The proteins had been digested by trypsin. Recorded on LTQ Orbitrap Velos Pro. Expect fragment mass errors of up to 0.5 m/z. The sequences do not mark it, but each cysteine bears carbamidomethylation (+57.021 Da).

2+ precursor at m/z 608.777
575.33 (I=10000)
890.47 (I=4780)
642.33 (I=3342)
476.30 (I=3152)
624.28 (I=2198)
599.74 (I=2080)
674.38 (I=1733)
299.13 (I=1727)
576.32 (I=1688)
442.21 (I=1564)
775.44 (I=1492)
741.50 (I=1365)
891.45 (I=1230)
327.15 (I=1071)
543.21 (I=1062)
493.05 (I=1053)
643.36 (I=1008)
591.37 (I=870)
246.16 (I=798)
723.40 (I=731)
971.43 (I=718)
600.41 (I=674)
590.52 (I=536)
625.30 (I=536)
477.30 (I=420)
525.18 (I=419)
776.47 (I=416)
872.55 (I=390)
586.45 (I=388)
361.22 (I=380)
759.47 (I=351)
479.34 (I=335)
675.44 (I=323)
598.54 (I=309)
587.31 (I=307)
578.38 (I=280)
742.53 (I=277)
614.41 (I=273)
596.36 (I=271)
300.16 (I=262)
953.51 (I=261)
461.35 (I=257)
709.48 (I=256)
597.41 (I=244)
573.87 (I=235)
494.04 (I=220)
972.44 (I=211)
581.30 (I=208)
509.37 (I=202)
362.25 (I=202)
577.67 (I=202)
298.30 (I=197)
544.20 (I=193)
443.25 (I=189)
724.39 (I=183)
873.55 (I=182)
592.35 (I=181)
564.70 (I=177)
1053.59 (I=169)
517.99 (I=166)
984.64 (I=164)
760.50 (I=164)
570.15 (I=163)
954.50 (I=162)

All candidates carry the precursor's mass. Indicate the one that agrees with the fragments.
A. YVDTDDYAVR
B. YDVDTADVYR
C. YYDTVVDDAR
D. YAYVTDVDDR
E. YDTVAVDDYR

Selected: C, YYDTVVDDAR.

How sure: 99%
Annotation: y2 at 246.16, a2 at 299.13, b2 at 327.15, y3 at 361.22, b3 at 442.21, b3+i at 443.25, y4 at 476.30, y4+i at 477.30, b4-18 at 525.18, b4 at 543.21, b4+i at 544.20, y5 at 575.33, y5+i at 576.32, p-18(2+) at 599.74, a5 at 614.41, b5-18 at 624.28, b5-18+i at 625.30, b5 at 642.33, b5+i at 643.36, y6 at 674.38, y6+i at 675.44, b6-18 at 723.40, b6 at 741.50, b6+i at 742.53, y7 at 775.44, y7+i at 776.47, y8 at 890.47, y8+i at 891.45, b8-18 at 953.51, b8-18+i at 954.50, b8 at 971.43, b8+i at 972.44